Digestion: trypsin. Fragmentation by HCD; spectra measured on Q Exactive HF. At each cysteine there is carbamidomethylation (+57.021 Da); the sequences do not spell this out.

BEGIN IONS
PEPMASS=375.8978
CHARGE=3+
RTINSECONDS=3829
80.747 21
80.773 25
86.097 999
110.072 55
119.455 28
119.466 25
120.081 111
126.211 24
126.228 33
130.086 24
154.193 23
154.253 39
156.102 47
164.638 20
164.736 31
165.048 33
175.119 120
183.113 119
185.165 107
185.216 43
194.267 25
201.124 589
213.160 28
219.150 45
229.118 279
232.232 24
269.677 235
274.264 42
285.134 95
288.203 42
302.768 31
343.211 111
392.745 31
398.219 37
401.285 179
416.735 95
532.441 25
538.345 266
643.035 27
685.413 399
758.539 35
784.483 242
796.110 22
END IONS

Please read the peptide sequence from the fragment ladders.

Since the precursor at m/z 375.8978 has charge 3+, its neutral mass is 1124.672 Da.

Take water plus a proton (19.018) as the start and read the y series from the C-terminus:
y1 175.119: +156.101 = R
y2 288.203: +113.084 = L/I
y3 401.285: +113.082 = L/I
y4 538.345: +137.060 = H
y5 685.413: +147.068 = F
y6 784.483: +99.070 = V
What is left from the last y ion to MH+: 341.20 = a gap (residues unknown)

Putting the steps together: <341.20>VFHLLR. This is not a full sequence. I and L are not distinguished.

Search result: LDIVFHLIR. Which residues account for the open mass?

LDI accounts for the 341.20 gap (calc. 341.195).
The peptide's calculated mass is 1124.671 Da.

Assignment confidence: 99%
What each peak is: 86.097 is L/I immonium; 110.072 is H immonium; 120.081 is F immonium; 175.119 is y1+; 185.165 is int. IV-CO; 201.124 is a2+; 213.160 is int. IV; 229.118 is b2+; 269.677 is y4++; 285.134 is int. FH; 288.203 is y2+; 343.211 is y5++; 392.745 is y6++; 398.219 is int. FHL; 401.285 is y3+; 538.345 is y4+; 685.413 is y5+; 784.483 is y6+